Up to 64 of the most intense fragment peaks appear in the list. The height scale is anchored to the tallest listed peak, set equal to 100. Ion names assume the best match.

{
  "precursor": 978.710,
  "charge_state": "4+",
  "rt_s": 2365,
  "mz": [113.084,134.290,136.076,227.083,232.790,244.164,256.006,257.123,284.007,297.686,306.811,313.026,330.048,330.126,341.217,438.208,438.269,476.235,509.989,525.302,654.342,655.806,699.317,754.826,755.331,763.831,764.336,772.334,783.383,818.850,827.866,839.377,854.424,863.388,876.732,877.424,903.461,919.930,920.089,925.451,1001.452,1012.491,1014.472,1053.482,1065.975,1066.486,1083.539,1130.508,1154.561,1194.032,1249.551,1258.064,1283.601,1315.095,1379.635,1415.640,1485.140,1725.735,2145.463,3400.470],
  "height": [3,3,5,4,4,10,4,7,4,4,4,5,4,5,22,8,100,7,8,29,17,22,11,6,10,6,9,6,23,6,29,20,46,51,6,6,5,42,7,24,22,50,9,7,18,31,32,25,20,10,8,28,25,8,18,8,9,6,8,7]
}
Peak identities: 438.269 y4 | 863.388 b16++ | 1012.491 y10 | 854.424 y8 | 919.930 b17++ | 1083.539 y11 | 1066.486 y11-NH3 | 827.866 b15++ | 525.302 y5 | 1258.064 b22++ | 1283.601 y13 | 925.451 y9 | 783.383 y7 | 341.217 y3 | 1001.452 b18++ | 655.806 b12++ | 1154.561 y12 | 1379.635 b13-H2O | 1065.975 b19++ | 654.342 y6 | 699.317 b13++ | 244.164 y2 | 1194.032 b21++ | 755.331 b14-NH3++ | 764.336 b14++ M+1 | 1485.140 b27-NH3++ | 1249.551 b22-NH3++ | 476.235 b9++ | 257.123 internal QQ | 754.826 b14-H2O++ | 1725.735 b16 | 876.732 b23+++ | 763.831 b14++ | 818.850 b15-H2O++ | 330.126 internal AEE | 136.076 imm(Y)
Call: RSAHGELEATEESEQALYEQQQLEAASAAEESPPPK with an M+1 precursor
Match confidence: high, 90%
Modified residues: none | Molecular formula: C164H256N46O65 | Monoisotopic mass: 3909.8141 Da | Bond coverage: 23 of 35 | Measured neutral mass: 3910.811 Da (M+1 peak) | Residues whose order the peaks leave open: R1-A9, T10-E12, P35-K36

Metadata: Sample organism: Homo sapiens. Digestion: trypsin. Fragmentation type: HCD.